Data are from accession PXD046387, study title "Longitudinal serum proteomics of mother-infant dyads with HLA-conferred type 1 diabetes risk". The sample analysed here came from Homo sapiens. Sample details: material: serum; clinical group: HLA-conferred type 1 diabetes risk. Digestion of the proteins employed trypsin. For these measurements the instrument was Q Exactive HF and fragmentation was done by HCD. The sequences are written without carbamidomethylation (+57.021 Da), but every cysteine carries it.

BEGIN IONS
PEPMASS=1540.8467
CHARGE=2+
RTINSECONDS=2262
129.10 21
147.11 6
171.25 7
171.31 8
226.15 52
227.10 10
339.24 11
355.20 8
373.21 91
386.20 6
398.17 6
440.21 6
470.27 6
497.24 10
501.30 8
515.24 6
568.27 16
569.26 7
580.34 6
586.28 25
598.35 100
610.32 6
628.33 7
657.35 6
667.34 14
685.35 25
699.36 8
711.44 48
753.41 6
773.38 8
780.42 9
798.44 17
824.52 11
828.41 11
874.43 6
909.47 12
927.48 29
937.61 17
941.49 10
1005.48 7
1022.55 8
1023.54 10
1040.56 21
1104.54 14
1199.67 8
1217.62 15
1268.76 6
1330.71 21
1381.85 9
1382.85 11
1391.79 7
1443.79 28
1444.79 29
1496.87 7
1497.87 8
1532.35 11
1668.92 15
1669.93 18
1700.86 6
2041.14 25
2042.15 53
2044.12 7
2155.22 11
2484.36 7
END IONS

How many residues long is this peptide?
28 residues long.

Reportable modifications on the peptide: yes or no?
Modifications to report: none.

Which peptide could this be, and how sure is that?
VAEGTQVLELPFKGDDITMVLILPKPEK, probability 99%

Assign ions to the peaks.
* 129.10 = y1-H2O
* 147.11 = y1
* 226.15 = internal PK
* 227.10 = internal PE
* 339.24 = internal LPK
* 355.20 = y3-H2O
* 373.21 = y3
* 386.20 = internal GTQV
* 440.21 = b5-H2O
* 501.30 = y4
* 568.27 = b6-H2O
* 580.34 = y5-H2O
* 586.28 = b6
* 598.35 = y5
* 657.35 = a7
* 667.34 = b7-H2O
* 685.35 = b7
* 711.44 = y6
* 780.42 = b8-H2O
* 798.44 = b8
* 824.52 = y7
* 909.47 = b9-H2O
* 927.48 = b9
* 937.61 = y8
* 1022.55 = b10-H2O
* 1023.54 = b10-NH3
* 1040.56 = b10
* 1268.76 = y11
* 1381.85 = y12
* 1382.85 = y12 iso1
* 1496.87 = y13
* 1497.87 = y13 iso1
* 1668.92 = y15
* 1669.93 = y15 iso1
* 2041.14 = y18
* 2042.15 = y18 iso1

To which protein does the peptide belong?
Antithrombin-III (SERPINC1, P01008), residues 295 to 322.

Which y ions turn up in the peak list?
y1, y3, y4, y5, y6, y7, y8, y11, y12, y13, y15 and y18.